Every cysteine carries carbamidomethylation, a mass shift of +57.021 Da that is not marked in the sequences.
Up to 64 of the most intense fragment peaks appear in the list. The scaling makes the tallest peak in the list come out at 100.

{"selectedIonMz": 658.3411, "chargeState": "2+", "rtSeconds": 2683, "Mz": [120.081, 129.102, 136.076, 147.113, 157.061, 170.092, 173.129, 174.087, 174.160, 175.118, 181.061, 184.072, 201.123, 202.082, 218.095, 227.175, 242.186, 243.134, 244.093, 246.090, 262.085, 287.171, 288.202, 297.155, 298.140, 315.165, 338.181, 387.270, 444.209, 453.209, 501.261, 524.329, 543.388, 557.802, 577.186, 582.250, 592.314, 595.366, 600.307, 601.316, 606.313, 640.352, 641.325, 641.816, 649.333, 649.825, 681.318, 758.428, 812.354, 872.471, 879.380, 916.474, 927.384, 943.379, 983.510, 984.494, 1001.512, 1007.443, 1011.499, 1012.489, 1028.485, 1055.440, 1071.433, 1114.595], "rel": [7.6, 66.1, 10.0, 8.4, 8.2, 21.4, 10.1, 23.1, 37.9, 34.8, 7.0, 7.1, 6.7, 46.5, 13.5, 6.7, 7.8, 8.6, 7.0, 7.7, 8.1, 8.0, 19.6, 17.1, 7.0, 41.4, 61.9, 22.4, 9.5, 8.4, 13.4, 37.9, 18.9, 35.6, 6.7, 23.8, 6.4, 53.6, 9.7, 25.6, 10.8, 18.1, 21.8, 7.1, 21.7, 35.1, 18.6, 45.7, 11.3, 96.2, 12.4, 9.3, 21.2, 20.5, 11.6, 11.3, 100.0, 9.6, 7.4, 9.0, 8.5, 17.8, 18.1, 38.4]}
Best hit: NSLENYAHVLR
ID confidence: confident, 99%
Could also be: n/a
PTMs: none
Elemental formula: C57H90N18O18
Theoretical neutral mass: 1314.6680 Da
Error: -0.3 ppm
Intensity explained: 60%
Bonds covered: 10 of 10
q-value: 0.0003
From protein: Endoplasmic reticulum chaperone BIP (KAR2, A0A1D8PG96)
Protein's organism: Candida albicans
Precursor neutral mass: 1314.668 Da
Stretches of unproven order: none
Annotation: 1001.512 (y(8)), 872.471 (y(7)), 595.366 (y(5)), 202.082 (b(2)), 758.428 (y(6)), 315.165 (b(3)), 1114.595 (y(9)), 524.329 (y(4)), 557.802 (y(9) 2+), 649.825 (precursor-NH3 2+), 175.118 (y(1)), 601.316 (y(10) 2+), 174.087 (a(2)), 387.270 (y(3)), 649.333 (precursor-H2O 2+), 288.202 (y(2)), 297.155 (b(3)-H2O), 501.261 (y(8) 2+), 983.510 (y(8)-H2O), 984.494 (y(8)-NH3), 173.129 (int SL-CO), 136.076 (imm. Y), 444.209 (b(4)), 243.134 (int LE), 1028.485 (b(9)), 287.171 (a(3)), 184.072 (b(2)-H2O), 244.093 (int EN), 298.140 (b(3)-NH3), 201.123 (int SL), 592.314 (y(10)-H2O 2+)

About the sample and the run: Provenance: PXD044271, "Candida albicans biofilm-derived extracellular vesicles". This one is from Candida albicans. Proteomic identification of proteins carried by extracellular vesicles isolated from 48-h biofilms of Candida albicans, used to study the vesicles' roles in caspofungin tolerance, biofilm detachment and proteolytic activity. The deposited run covers vesicles from strain SC5314. Biofilm EVs (20 µg protein) lysed in SDS with sonication, TCA precipitated, SP3 bead cleanup, DTT/IAA, Trypsin/Lys-C digestion; nanoLC (PepMap C18) coupled to Q Exactive, data-dependent MS/MS, Mascot search against Swiss-Prot Fungi. Recorded for this sample: strain: SC5314; material: biofilm-derived extracellular vesicles; medium: RPMI 1640 with HEPES; time: 48 h biofilm growth. The proteins had been digested by trypsin. Note that the instrument was Q Exactive HF.